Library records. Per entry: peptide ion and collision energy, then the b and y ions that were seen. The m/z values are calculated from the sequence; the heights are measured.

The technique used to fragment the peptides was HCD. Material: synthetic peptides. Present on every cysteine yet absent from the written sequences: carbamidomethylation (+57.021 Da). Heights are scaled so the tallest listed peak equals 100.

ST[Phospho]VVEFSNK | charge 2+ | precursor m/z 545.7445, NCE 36
147.113,28 "y1"|261.156,32 "y2"|269.053,7 "b2"|348.188,42 "y3"
362.187,3 "y6++"|495.256,52 "y4"|624.299,74 "y5"|723.367,100 "y6"
822.436,16 "y7"

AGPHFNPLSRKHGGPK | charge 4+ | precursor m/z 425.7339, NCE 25
129.066,11 "b2"|147.113,8 "y1"|244.166,4 "y2"|248.137,5 "y5++"
301.187,1 "y3"|312.648,5 "b6++"|358.208,7 "y4"|359.549,42 "y10+++"
361.174,10 "b7++"|363.178,3 "b4"|390.235,3 "y7++"|433.751,100 "y8++"
446.586,1 "y12+++"|486.257,4 "b14+++"|490.293,22 "y9++"|492.272,32 "y13+++"
495.267,4 "y5"|518.608,8 "b15+++"|524.623,60 "y14+++"|538.820,52 "y10++"
543.630,67 "y15+++"|595.841,5 "y11++"|603.331,4 "b11++"|624.289,33 "b6"
669.375,14 "y12++"|737.905,7 "y13++"

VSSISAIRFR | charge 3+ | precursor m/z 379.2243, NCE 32
175.119,12 "y1"|187.108,6 "b2"|322.187,5 "y2"|331.708,3 "y5++"
375.224,13 "y6++"|431.767,12 "y7++"|475.283,50 "y8++"|478.288,2 "y3"
518.799,100 "y9++"|591.373,2 "y4"|662.410,3 "y5"|749.442,11 "y6"

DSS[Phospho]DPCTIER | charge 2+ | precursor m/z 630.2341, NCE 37
175.119,19 "y1"|203.066,9 "b2"|304.162,12 "y2"|370.065,1 "b3"
388.192,48 "y6++"|417.246,11 "y3"|518.293,27 "y4"|678.324,45 "y5"
775.377,100 "y6"|890.404,6 "y7"